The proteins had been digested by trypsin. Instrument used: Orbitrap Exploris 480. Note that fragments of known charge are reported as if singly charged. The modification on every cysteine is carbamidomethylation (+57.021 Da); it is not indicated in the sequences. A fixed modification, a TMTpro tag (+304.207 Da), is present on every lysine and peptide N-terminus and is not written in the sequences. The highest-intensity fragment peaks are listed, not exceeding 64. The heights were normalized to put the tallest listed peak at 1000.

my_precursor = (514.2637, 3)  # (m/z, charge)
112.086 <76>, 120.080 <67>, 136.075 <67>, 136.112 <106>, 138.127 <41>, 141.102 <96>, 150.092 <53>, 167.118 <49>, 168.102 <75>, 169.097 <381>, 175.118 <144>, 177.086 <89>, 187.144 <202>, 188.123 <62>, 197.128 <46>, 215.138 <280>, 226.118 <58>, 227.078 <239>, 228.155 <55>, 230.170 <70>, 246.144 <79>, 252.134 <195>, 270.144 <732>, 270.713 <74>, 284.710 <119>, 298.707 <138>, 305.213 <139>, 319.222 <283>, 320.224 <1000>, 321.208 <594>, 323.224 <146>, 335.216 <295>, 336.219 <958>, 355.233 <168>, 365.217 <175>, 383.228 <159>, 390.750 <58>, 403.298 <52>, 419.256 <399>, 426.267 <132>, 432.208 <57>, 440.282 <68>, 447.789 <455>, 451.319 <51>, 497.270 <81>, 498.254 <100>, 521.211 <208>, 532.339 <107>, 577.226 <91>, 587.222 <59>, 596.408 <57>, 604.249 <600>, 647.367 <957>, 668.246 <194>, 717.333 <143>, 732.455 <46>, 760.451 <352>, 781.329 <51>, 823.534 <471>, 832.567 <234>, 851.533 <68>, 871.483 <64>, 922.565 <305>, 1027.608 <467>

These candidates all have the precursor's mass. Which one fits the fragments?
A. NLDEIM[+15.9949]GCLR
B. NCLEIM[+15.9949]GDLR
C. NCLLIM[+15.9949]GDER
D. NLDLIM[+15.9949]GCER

It's D: NLDLIM[+15.9949]GCER. Series b and y, matched ions: 4 for A, 2 for B, 2 for C and 8 for D.

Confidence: confident
Identified fragments:
112.086	immonium R-NH3
175.118	y(1)
305.213	intact tag
419.256	b(1)
521.211	y(4)
532.339	b(2)
604.249	y(5)-CH4SO
647.367	b(3)
668.246	y(5)
717.333	y(6)-CH4SO
732.455	a(4)
760.451	b(4)
781.329	y(6)